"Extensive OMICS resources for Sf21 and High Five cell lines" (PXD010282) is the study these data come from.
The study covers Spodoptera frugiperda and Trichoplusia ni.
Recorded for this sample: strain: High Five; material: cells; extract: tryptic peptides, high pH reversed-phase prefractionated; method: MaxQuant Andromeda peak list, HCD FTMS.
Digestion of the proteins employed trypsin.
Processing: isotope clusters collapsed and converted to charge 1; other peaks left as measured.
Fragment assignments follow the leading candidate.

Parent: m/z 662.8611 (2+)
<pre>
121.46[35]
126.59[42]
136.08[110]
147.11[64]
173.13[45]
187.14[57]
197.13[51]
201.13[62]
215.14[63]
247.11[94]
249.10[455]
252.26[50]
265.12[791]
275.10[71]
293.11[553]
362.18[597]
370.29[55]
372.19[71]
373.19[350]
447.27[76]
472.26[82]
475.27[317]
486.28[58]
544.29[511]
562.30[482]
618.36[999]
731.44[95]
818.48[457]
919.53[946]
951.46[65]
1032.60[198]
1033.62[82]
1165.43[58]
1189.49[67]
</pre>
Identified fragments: 136.08 (Imm-Y); 147.11 (y1); 187.14 (int(IT-CO)); 197.13 (int(IT-H2O)); 215.14 (int(IT)); 265.12 (a2); 275.10 (b2-H2O); 293.11 (b2); 373.19 (int(PFQ)); 472.26 (int(PFQV)); 618.36 (y5); 731.44 (y6); 818.48 (y7); 919.53 (y8); 1032.60 (y9)
Peptide call: EYITSLPFQVK
Confidence: 60%
Alternative assignments: EYITSIPFQVK [40%]
Mass alone cannot separate the I and L versions.